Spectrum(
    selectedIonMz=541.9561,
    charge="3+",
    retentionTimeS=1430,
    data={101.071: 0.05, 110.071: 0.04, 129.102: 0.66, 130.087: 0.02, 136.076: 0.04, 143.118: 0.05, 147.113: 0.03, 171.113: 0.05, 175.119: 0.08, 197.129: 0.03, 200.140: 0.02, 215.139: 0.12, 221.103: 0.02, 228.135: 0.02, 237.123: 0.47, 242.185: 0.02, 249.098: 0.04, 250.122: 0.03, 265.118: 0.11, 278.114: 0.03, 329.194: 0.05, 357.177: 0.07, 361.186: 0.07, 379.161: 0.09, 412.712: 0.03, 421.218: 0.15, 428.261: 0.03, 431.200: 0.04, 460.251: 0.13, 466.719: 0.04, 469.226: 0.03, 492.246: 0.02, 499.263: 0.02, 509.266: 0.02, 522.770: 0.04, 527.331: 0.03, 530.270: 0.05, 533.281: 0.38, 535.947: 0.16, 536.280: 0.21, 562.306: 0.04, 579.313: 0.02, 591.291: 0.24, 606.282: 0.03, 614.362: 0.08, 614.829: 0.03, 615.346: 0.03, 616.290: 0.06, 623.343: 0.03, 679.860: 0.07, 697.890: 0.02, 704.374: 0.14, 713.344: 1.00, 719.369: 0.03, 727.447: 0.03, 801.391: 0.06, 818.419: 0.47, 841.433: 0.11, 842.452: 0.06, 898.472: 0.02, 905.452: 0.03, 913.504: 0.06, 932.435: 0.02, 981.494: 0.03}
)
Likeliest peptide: QHNDRINAILAQCK
Conf.: good
PTMs: none
Molecular formula: C67H114N24O21S
Monoisotopic mass: 1622.8311 Da
Explained intensity: 25%
Bond coverage: 5 of 13
Source protein: Lipolytic protein G-D-S-L family (Amuc_0022, B2UL80)
Residues: 171-184
Neutral mass: 1622.846 Da
Residues whose order the peaks leave open: N3-I9, L10-Q12
Fragment matches: 101.07 [a1], 110.07 [H immonium], 129.10 [y1-H2O], 130.09 [y1-NH3], 147.11 [y1], 249.10 [b2-NH3], 250.12 [y2], 431.20 [b7-NH3++], 466.72 [b8-NH3++], 499.26 [y13+++], 522.77 [b9-H2O++], 535.95 [precursor-H2O+++], 536.28 [precursor-NH3+++], 562.31 [y5], 579.31 [b10-H2O++], 614.83 [b11-H2O++], 679.86 [y12++], 932.44 [b8-NH3]

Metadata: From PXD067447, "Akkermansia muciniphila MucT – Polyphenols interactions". The sample material stems from Akkermansia muciniphila ATCC BAA-835. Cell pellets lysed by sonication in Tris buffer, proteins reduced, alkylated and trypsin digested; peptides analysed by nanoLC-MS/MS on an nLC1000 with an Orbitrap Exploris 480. Experimental condition: strain: MucT (ATCC BAA-835); material: cells; medium: basal medium; treatment: vehicle control; time: 21 h. The protease here was trypsin. Instrument = Orbitrap Exploris 480; fragmentation = HCD.